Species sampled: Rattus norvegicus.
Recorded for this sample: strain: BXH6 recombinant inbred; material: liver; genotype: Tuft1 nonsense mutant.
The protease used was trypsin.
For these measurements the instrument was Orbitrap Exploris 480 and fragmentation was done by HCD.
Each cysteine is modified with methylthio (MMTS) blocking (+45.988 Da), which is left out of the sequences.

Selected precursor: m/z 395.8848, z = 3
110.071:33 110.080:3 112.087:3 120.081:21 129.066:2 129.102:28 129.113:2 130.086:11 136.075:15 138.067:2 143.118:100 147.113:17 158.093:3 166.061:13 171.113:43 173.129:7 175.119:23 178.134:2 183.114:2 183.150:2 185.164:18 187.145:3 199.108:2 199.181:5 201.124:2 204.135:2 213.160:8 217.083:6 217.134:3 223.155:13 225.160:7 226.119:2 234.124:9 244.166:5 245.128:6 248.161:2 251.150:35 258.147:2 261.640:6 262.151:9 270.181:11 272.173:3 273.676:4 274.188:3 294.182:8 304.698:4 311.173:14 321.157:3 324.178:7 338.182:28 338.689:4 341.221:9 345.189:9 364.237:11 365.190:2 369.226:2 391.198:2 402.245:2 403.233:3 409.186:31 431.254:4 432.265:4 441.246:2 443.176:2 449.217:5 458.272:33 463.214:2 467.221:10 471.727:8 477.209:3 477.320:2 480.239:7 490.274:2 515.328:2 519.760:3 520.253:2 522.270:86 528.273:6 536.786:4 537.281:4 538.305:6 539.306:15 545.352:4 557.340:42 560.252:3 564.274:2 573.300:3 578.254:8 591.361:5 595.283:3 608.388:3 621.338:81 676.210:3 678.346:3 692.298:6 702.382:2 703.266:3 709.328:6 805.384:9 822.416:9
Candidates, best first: {"LLHLNQEYR": "secure"}
Mods: none | Precursor error: +2.0 ppm | Intensity explained: 21% | Bonds covered: 8 of 8 | Order not fixed by the main ion series: none
Ion assignments: imm. H (110.07), imm. R-NH3 (112.09), imm. R (129.11), imm. Y (136.08), y1-NH3 (158.09), y1 (175.12), a2 (199.18), y2-NH3 (321.16), y2 (338.18), b3 (364.24), y3-H2O (449.22), y3 (467.22), y7-NH3++ (471.73), b4 (477.32), y7++ (480.24), y8-NH3++ (528.27), y8++ (536.79), y4-NH3 (578.25), b5 (591.36), y4 (595.28), y5-NH3 (692.30), b6-NH3 (702.38), y5 (709.33), y6-NH3 (805.38), y6 (822.42)